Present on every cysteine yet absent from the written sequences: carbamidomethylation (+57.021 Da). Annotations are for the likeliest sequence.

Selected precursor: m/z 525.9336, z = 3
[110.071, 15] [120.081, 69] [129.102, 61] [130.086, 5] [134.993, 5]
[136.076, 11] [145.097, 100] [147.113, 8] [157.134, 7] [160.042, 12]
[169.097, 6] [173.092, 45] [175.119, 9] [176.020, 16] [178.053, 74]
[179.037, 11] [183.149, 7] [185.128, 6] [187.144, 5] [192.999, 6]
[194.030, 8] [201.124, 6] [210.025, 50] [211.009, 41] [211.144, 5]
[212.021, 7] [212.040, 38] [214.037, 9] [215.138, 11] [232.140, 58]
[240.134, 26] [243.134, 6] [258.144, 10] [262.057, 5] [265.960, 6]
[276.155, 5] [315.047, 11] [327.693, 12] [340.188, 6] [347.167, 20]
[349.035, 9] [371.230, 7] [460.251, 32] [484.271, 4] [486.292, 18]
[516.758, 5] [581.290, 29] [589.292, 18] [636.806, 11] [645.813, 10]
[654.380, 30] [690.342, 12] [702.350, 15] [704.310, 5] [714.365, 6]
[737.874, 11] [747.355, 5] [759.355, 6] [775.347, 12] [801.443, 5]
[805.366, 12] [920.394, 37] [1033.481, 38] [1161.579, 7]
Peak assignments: y1 +R at 175.119; y2 +G at 232.140; y3 +N[Deamidated] at 347.167; y4 +L at 460.251; y5 +E at 589.292; y6 +T at 690.342; y7 +D at 805.366; y8 +D at 920.394; y9 +L at 1033.481; y10 +K at 1161.579; y10++ at 581.290; y11++ +E at 645.813; y12++ +I at 702.350; y13++ +A at 737.874; b2 +TA at 173.092; y11-H2O++ at 636.806; a2 at 145.097; internal AI-CO at 157.134; internal AI at 185.128; internal IE-CO at 215.138; internal EK-H2O at 240.134; internal IE at 243.134; internal EK at 258.144; internal IEK at 371.230
ID: TAIEKLDDTELN[Deamidated]GR 99%
PTMs: deamidation on N12
Chemical formula: C65H110N18O27
Theoretical neutral mass: 1574.7788 Da
Error: +0.1 ppm
Organism: Drosophila melanogaster

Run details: Sample origin: Drosophila melanogaster. Sample conditions: material: whole adult flies; extract: anti-GFP immunoprecipitate. Digestion protease: trypsin. The instrument was Q Exactive.